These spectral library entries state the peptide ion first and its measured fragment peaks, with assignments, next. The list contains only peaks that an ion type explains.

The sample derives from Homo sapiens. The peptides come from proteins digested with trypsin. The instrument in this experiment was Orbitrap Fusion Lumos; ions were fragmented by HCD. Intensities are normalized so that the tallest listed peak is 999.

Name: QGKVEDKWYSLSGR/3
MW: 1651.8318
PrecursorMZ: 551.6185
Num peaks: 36
136.08 106 imm. Y
159.09 264 imm. W
168.08 40 b2-H2O
175.12 61 y1
296.17 36 b3-H2O
297.16 41 b3-NH3
319.17 160 y3
384.21 122 b7-H2O^2+
396.22 100 b4-NH3
426.21 77 y7-NH3^2+
432.26 197 y4
434.72 39 y7^2+
477.25 208 b8-H2O^2+
477.74 117 b8-NH3^2+
498.77 55 y8^2+
519.29 896 y5
525.27 68 b5-NH3
545.61 853 parent-H2O^3+
545.94 981 parent-NH3^3+
556.28 76 y9^2+
558.78 121 b9-H2O^2+
559.27 79 b9-NH3^2+
611.80 54 y10-H2O^2+
620.80 71 y10^2+
639.31 93 b6-H2O
640.29 115 b6-NH3
664.34 43 y6-H2O
670.34 136 y11^2+
682.35 999 y6
734.38 70 y12^2+
762.89 105 y13^2+
767.40 96 b7-H2O
768.39 155 b7-NH3
785.41 66 b7
868.43 339 y7
954.47 36 b8-NH3
ID confidence: 99%

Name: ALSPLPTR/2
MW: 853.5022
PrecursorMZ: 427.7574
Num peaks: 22
157.10 94 internal SP-CO
157.13 808 a2
173.13 211 internal LS-CO
175.12 277 y1
183.15 163 internal PL-CO
185.09 160 internal SP
185.13 531 b2
201.12 128 internal LS
211.14 113 internal PL
272.16 108 b3
276.17 68 y2
280.17 111 internal LSP-H2O
292.18 233 y5^2+
298.18 50 internal LSP
326.69 129 y6-H2O^2+
335.70 56 y6^2+
351.20 225 b4-H2O
356.19 114 y3-NH3
373.22 886 y3
486.30 288 y4
583.36 999 y5
670.39 953 y6
ID confidence: 99%